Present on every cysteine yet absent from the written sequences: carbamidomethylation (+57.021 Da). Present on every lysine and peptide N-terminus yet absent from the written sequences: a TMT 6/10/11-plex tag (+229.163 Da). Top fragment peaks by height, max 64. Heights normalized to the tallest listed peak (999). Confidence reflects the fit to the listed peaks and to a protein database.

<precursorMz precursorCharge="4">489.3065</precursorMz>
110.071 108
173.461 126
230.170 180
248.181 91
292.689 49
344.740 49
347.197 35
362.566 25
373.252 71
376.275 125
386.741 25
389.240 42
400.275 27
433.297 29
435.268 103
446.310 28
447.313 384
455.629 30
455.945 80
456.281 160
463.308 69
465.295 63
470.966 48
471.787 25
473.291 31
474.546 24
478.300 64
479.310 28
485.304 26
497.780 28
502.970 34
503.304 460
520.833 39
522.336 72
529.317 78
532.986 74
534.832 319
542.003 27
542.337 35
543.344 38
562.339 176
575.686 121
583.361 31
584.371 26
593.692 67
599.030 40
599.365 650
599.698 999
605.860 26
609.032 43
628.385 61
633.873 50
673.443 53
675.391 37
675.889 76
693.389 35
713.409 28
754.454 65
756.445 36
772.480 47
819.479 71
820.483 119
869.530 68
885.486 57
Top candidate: TKGPSRPPLDAK (0.99)
Modified residues: only the fixed ones
Monoisotopic mass: 1953.1980 Da
Bonds covered: 9 of 11
Source protein: DNA dC->dU-editing enzyme APOBEC-3G (APOBEC3G, Q9HC16)
Residues: 41-52
Organism: Homo sapiens
Explained peaks:
mz,ion
230.170,intact tag
344.740,b2^2
362.566,b6^3
373.252,b3^2
376.275,y1
386.741,y5^2
435.268,y6^2
447.313,y2
465.295,b5^2
503.304,b10^3
534.832,b6-17^2
542.003,y11^3
542.337,y11^3 13C
543.344,b6^2
562.339,y3
583.361,b7-17^2
633.873,y10^2
754.454,b10^2
772.480,y5
869.530,y6
Probable second peptide in the scan: GELVQEHAK [z=3] - b3 529.317, y3 584.371, b4 628.385, y4 713.409, b5 756.445, b6 885.486

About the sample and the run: This sample is of Homo sapiens origin. Sample conditions: material: sperm from semen; clinical group: normal. Digestion enzyme: trypsin. MS instrument: Orbitrap Fusion | fragmentation: HCD.